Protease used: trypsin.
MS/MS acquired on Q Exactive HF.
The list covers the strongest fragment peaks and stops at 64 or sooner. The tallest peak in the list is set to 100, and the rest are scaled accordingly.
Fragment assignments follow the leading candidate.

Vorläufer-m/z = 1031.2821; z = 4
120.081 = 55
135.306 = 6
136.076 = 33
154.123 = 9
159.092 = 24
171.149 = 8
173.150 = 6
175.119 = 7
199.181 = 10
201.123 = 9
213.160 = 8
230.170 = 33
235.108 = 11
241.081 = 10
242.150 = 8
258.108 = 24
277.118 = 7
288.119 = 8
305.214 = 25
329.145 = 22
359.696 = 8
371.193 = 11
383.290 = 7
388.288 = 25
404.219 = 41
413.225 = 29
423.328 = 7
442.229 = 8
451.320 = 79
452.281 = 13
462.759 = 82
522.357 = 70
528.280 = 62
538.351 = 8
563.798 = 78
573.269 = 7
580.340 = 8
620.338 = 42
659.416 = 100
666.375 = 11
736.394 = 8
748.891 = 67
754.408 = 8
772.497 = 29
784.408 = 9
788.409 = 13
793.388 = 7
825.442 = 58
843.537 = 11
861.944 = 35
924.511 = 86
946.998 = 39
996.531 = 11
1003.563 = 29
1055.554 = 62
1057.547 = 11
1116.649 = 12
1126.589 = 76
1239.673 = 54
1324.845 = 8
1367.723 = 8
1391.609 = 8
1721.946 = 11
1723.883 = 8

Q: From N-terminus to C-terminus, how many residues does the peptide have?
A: Peptide length = 32 residues.

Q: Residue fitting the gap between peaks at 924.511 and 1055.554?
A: The observed gap, 131.043, agrees with the residue mass of methionine (M), 131.040.

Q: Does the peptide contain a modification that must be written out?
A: Yes. On the peptide: a TMTpro tag on the N-terminus, carbamidomethylation on C27 and a TMTpro tag on K32.

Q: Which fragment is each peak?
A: 120.08: immonium F, 136.08: immonium Y, 213.16: int. LV, 235.11: int. AY, 242.15: int. LQ, 258.11: int. QE, 277.12: int. FE, 288.12: int. EAS, 305.21: tag ion, 329.15: int. QEA, 371.19: int. LQE, 442.23: int. ALQE, 451.32: y1, 452.28: b1, 522.36: y2, 580.34: b2, 659.42: y3, 666.38: y9²⁺, 736.39: b4-H2O, 754.41: b4, 772.50: y4, 788.41: y11²⁺, 825.44: b5, 843.54: y5, 861.94: y12²⁺, 924.51: b6, 947.00: y14²⁺, 996.53: y15²⁺, 1003.56: y6, 1055.55: b7, 1116.65: y7, 1126.59: b8, 1239.67: b9, 1367.72: b10

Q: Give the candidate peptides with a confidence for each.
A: {"[+304.2071]-FQSSAVMALQEASEAYLVGLFEDTNLC[+57.0215]AIHAK[+304.2071]": 0.99}

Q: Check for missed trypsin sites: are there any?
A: It has none.